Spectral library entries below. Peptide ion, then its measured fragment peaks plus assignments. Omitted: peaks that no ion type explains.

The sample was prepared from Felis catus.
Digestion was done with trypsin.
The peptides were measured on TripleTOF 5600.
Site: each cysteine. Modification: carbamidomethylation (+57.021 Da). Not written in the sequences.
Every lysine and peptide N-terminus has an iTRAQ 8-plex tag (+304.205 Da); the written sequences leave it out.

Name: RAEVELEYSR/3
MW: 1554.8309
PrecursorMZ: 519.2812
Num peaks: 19
102.055 32 Imm-E
136.074 100 Imm-Y
175.117 58 y1
245.123 24 y2-NH3
331.199 34 b3²⁺
425.210 34 y3
445.254 62 b5²⁺
461.319 24 b1
501.797 34 b6²⁺
515.323 49 b2-NH3
554.258 52 y4
633.399 42 a3
667.336 45 y5
778.381 27 y6-H2O
796.397 31 y6
861.506 28 a5
889.494 62 b5
895.453 45 y7
1131.627 42 b7
Reliability: firm

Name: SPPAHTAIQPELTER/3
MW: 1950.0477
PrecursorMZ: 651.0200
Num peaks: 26
110.070 71 Imm-H
175.120 24 y1
227.105 24 internal PE
266.152 9 internal PPA
292.144 7 internal AHT-H2O
310.149 7 internal AHT
340.189 10 internal PEL
392.242 100 b1
471.287 8 b2-H2O
474.773 9 b7-H2O²⁺
483.767 7 b7²⁺
518.288 11 y4
647.336 11 y5
657.396 27 b4
727.375 8 y6-NH3
744.382 87 y6
794.457 25 b5
855.430 18 y7-NH3
872.441 24 y7
877.470 23 b6-H2O
895.500 22 b6
948.502 15 b7-H2O
985.521 19 y8
1056.581 30 y9
1157.624 34 y10
1294.685 7 y11
Reliability: firm

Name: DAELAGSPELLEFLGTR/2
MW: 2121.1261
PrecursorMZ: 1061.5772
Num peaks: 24
175.121 28 y1
333.182 10 y3
419.229 10 internal FLGT
420.233 100 b1
446.270 18 y4
491.268 30 b2
592.318 34 a3
593.332 28 y5
620.316 92 b3
705.407 20 a4
722.381 25 y6
733.400 46 b4
804.445 64 b5
861.459 38 b6
930.480 23 b7-H2O
948.482 41 b7
948.561 29 y8
1052.548 23 prec-H2O²⁺
1174.642 33 y10
1261.667 33 y11
1287.684 15 b10
1318.690 38 y12
1389.761 49 y13
1400.749 30 b11
Reliability: firm

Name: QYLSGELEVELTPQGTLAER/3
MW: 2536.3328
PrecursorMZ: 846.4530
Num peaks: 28
175.118 21 y1
187.071 6 internal GE
215.139 9 internal LT
274.104 9 internal SGE
433.279 13 b1
568.341 7 a2
596.335 31 b2
646.357 20 y6
709.407 34 b3
757.384 7 y7-NH3
774.414 18 y7
796.446 18 b4
853.453 17 y8-H2O
853.477 18 b5
854.439 10 y8-NH3
871.446 51 y16²⁺
871.466 9 y8
954.489 8 y9-H2O
972.524 21 y9
982.515 100 b6
1067.604 7 y10-H2O
1085.604 18 y10
1095.595 27 b7
1196.630 11 y11-H2O
1214.644 17 y11
1224.650 30 b8
1323.723 7 b9
1452.760 7 b10
Reliability: firm